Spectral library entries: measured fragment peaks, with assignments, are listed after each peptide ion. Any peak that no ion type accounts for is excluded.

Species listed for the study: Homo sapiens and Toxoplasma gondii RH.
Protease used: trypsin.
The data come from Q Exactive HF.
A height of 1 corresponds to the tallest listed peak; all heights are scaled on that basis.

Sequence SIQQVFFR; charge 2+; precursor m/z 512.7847
120.08 : 0.13 <imm(F)>
173.13 : 0.18 <a2+>
175.12 : 0.11 <y1+>
201.12 : 0.09 <b2+>
322.19 : 0.04 <y2+>
469.26 : 0.22 <y3+>
568.33 : 0.25 <y4+>
696.39 : 0.47 <y5+>
807.42 : 0.35 <y6-NH3+>
824.44 : 1.00 <y6+>
Probability: 0.99

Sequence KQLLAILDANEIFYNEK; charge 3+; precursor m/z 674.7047
120.08 : 0.22 <imm(F)>
129.10 : 0.10 <y1-H2O+>
136.08 : 0.17 <imm(Y)>
147.11 : 0.09 <y1+>
201.12 : 0.09 <LD-CO internal>
229.12 : 0.04 <LD internal>
258.15 : 0.04 <y2-H2O+>
276.16 : 0.03 <y2+>
342.20 : 0.06 <ILD internal>
357.18 : 0.04 <NEI internal>
390.20 : 0.13 <y3+>
425.18 : 0.07 <FYN internal>
483.33 : 0.07 <b4+>
553.26 : 0.39 <y4+>
554.37 : 0.39 <b5+>
605.35 : 0.08 <b11++>
667.45 : 0.64 <b6+>
700.33 : 1.00 <y5+>
813.42 : 0.62 <y6+>
895.57 : 0.16 <b8+>
Probability: 0.99

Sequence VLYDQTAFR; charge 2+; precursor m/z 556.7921
120.08 : 0.04 <imm(F)>
136.08 : 0.07 <imm(Y)>
175.12 : 0.11 <y1+>
185.17 : 0.07 <a2+>
494.27 : 0.04 <y4+>
622.33 : 0.23 <y5+>
720.34 : 0.05 <y6-NH3+>
737.36 : 0.34 <y6+>
900.42 : 1.00 <y7+>
1013.50 : 0.21 <y8+>
Probability: 0.99